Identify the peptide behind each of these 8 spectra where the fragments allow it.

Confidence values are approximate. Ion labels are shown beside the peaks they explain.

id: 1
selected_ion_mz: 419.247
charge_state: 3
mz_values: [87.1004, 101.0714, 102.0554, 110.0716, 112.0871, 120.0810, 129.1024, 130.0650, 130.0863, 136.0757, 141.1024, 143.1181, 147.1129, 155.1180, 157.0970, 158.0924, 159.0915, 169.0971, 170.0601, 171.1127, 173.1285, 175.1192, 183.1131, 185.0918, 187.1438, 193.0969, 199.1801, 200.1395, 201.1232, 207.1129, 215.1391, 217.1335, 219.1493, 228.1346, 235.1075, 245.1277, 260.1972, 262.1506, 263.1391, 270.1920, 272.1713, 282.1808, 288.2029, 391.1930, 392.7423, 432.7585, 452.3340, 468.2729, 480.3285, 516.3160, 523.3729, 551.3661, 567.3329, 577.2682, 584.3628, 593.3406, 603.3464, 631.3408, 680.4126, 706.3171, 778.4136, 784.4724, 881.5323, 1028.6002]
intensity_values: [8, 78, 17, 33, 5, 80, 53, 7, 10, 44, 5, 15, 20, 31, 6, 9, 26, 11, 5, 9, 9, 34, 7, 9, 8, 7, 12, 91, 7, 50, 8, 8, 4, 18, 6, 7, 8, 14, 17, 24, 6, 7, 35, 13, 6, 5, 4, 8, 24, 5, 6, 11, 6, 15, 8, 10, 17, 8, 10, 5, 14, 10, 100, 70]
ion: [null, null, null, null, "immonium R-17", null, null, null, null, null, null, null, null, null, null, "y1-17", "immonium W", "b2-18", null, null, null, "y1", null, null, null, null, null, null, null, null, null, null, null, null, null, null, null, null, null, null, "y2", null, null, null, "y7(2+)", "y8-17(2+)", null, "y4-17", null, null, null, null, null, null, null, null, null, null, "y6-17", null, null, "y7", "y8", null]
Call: VSWPSVLGRPR as its M+2 isotope
Match probability: 35%

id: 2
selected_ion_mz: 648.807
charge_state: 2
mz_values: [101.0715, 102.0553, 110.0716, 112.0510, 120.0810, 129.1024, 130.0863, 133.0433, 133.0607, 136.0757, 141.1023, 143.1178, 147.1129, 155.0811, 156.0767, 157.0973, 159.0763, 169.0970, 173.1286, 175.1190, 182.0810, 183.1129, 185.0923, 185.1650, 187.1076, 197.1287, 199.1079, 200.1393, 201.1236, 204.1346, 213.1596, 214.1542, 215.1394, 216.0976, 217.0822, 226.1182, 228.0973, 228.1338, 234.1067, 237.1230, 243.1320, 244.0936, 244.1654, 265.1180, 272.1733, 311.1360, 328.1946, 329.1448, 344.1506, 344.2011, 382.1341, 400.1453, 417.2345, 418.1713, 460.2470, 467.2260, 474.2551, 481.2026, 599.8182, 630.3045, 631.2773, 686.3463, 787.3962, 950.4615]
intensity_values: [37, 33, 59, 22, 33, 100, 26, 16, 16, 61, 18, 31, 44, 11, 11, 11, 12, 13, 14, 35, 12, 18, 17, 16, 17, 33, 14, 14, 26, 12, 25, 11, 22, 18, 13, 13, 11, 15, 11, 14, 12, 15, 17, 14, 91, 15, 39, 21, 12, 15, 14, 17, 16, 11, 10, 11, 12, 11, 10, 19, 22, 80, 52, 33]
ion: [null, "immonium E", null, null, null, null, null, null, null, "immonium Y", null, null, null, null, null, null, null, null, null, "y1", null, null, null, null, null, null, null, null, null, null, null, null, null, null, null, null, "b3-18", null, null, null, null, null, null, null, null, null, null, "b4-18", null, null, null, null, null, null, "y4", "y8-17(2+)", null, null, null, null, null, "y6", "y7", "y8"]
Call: SGTTYTPEGEVR
Match probability: 90%
Matched intensity: 23%
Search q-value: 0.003
Protein's organism: Mus musculus

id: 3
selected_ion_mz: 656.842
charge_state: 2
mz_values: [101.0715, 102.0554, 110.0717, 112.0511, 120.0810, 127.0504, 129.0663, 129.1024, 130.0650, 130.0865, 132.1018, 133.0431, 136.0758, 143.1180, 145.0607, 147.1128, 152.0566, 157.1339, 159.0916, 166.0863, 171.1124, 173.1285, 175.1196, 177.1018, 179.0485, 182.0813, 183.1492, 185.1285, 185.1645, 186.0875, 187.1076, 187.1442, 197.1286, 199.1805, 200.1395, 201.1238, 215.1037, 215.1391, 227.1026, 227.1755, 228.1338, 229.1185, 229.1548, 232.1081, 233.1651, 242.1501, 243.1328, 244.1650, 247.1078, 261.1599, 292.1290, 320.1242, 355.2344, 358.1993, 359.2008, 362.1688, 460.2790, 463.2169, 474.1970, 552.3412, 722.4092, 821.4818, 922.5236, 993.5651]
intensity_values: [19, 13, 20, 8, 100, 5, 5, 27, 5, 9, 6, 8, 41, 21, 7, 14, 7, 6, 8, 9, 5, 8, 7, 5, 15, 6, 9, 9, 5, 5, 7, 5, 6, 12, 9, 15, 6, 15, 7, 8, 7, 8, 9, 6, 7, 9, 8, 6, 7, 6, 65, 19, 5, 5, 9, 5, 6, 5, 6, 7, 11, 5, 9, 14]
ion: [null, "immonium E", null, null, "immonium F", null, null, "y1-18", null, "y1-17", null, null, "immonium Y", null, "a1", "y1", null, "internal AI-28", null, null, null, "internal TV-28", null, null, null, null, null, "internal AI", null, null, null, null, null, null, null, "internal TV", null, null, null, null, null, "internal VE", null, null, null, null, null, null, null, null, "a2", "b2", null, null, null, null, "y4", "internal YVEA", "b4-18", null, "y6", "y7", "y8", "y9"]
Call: [+57.0215]-DFATVYVEAIK
Match probability: 40%
Not ruled out: D[+57.0215]FATVYVEAIK [25%]
Localization is not certain.

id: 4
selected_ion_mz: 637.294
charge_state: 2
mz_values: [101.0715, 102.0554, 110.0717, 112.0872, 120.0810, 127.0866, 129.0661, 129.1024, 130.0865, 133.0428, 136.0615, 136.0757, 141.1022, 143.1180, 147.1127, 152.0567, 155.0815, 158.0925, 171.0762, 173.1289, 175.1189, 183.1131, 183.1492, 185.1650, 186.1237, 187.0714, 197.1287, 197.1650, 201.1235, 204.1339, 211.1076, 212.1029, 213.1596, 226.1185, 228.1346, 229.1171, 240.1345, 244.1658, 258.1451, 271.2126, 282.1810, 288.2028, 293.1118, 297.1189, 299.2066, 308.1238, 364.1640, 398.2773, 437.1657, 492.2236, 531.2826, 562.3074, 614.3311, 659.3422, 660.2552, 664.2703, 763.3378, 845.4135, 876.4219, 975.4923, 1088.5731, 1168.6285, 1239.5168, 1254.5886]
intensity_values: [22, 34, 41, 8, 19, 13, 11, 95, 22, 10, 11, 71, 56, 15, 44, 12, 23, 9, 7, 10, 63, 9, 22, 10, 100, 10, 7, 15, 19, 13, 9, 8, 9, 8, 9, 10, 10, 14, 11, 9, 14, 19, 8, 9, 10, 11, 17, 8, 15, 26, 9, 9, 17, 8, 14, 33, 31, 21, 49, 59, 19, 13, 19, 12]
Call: no reliable match

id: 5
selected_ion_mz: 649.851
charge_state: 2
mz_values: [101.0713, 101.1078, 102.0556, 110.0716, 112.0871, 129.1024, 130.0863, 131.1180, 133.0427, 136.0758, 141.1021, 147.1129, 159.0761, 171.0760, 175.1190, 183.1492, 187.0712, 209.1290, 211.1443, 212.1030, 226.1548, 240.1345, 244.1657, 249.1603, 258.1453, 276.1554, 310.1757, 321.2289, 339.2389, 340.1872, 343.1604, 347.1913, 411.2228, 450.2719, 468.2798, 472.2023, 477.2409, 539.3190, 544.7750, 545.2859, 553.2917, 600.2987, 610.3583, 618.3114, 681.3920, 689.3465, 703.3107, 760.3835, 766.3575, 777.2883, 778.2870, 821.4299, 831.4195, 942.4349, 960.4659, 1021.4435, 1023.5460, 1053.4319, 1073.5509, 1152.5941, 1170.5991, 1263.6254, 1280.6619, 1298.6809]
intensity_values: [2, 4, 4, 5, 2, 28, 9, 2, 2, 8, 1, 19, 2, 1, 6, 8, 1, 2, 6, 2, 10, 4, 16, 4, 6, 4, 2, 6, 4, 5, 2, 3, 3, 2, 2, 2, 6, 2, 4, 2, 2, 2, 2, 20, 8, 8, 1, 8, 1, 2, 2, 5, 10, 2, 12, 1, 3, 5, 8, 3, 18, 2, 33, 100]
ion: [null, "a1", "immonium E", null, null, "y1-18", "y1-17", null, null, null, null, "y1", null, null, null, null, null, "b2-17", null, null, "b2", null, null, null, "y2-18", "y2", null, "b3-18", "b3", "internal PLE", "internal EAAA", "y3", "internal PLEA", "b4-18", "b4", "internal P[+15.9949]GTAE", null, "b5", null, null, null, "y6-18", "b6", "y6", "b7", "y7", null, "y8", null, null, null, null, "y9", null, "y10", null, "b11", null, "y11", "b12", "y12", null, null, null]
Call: KPLEAAAP[+15.9949]GTAEK
Match probability: 70%

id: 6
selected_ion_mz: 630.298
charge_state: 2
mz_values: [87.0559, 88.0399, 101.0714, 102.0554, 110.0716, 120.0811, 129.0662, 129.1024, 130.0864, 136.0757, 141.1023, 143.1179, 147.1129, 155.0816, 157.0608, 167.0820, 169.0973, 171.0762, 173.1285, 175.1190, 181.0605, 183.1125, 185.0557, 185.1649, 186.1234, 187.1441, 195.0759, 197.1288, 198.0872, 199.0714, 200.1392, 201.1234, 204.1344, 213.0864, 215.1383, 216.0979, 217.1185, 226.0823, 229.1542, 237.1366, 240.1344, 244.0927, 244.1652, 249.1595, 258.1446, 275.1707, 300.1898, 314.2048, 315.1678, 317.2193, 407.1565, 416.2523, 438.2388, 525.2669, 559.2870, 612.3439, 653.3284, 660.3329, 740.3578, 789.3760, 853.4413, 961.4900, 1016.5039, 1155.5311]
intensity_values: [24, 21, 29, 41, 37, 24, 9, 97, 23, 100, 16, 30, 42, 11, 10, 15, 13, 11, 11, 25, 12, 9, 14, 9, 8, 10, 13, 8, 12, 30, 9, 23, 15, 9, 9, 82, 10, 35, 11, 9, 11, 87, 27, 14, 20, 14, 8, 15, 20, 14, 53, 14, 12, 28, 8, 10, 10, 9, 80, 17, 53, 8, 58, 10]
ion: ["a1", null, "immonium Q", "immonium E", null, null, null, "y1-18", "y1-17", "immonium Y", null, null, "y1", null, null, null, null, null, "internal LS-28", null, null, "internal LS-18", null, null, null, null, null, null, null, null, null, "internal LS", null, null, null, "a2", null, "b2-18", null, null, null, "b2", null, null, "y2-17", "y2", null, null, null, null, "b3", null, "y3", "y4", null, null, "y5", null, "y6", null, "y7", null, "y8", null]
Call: NEYLSQSYQK
Match probability: 99%
Matched intensity: 61%
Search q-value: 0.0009
Protein's organism: Mus musculus

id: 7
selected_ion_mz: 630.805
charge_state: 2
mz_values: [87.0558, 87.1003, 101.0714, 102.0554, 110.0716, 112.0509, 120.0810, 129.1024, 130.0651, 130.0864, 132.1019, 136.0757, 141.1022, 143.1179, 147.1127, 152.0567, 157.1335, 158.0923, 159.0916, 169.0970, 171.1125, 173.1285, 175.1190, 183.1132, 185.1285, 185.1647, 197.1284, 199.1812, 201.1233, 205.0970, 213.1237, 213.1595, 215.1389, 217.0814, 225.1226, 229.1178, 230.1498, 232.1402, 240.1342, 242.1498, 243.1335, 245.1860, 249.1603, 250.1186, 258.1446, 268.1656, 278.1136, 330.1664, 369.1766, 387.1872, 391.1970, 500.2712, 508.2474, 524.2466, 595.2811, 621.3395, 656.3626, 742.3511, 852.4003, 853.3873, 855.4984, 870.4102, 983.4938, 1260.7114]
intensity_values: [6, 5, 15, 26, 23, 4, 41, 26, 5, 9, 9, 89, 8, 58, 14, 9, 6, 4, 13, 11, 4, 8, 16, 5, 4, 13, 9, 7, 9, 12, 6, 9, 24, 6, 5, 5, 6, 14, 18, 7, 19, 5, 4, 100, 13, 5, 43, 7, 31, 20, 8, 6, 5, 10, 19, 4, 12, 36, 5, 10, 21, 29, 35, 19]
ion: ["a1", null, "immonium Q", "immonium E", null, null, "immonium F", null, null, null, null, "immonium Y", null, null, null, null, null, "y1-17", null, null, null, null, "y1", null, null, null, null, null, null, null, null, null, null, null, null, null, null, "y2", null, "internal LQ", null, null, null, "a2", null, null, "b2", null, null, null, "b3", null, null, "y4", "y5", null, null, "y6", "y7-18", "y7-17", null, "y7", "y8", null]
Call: [+57.0215]-GYLQFAYEGR
Match probability: 65%

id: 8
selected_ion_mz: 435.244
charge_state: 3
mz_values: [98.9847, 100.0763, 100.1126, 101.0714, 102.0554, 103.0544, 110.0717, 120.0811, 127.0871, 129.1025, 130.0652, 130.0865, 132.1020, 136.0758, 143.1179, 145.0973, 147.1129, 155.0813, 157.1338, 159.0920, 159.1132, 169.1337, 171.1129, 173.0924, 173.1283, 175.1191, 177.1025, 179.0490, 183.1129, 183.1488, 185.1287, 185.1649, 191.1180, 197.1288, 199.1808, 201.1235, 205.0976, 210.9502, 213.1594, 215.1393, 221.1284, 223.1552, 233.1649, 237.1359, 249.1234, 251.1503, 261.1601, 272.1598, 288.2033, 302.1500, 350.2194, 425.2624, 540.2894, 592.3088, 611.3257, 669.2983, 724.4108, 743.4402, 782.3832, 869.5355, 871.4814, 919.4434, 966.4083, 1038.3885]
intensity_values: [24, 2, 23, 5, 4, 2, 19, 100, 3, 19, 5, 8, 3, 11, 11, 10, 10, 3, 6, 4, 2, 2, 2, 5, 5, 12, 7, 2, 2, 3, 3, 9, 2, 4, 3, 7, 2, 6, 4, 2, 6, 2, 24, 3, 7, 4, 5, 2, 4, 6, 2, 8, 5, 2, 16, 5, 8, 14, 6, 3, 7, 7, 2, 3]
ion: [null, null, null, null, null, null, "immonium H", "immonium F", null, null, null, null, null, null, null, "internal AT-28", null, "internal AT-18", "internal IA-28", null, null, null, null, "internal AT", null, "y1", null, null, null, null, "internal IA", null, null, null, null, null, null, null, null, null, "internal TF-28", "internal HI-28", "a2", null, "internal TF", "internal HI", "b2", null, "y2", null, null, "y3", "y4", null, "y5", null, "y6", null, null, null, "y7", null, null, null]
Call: FIATFIADHIR
Match probability: 99%
Matched intensity: 50%
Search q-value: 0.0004
Protein's organism: Mus musculus

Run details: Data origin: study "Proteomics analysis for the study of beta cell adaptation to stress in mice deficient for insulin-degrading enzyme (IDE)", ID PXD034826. Sampled organism(s): Mus musculus. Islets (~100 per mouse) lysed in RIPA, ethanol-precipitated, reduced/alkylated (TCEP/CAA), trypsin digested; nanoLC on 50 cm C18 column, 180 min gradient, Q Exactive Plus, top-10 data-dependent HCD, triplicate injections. Protein cleavage by trypsin. Peaks come from MaxQuant's processed lists, in which most multiply charged fragments are given as 1+.